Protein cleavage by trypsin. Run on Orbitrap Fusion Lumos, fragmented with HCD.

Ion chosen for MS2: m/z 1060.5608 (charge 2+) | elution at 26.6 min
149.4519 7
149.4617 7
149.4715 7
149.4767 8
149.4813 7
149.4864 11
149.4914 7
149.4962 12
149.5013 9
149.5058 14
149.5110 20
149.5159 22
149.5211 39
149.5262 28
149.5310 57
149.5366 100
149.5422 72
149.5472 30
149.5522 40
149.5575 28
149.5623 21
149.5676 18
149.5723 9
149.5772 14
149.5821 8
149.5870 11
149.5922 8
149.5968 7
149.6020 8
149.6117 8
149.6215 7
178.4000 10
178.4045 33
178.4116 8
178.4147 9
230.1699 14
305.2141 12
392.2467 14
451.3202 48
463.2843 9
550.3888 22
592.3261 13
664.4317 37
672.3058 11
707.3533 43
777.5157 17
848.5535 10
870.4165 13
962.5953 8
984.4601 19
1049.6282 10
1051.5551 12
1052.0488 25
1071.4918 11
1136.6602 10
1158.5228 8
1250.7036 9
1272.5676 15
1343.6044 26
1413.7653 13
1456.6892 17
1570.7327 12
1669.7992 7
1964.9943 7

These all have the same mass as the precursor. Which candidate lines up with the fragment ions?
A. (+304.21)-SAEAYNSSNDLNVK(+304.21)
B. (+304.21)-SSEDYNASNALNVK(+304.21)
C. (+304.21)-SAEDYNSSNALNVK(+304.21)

Candidate C: (+304.21)-SAEDYNSSNALNVK(+304.21).

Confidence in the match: 0.99
Fragment matches:
  451.3202 y1
  550.3888 y2
  664.4317 y3
  777.5157 y4
  848.5535 y5
  962.5953 y6
  1049.6282 y7
  1136.6602 y8
  1250.7036 y9
  1413.7653 y10
  392.2467 b1
  463.2843 b2
  592.3261 b3
  707.3533 b4
  870.4165 b5
  984.4601 b6
  1071.4918 b7
  1158.5228 b8
  1272.5676 b9
  1343.6044 b10
  1456.6892 b11
  1570.7327 b12
  1669.7992 b13
  1051.5551 p-H2O++
  1052.0488 p-NH3++
  305.2141 tag ion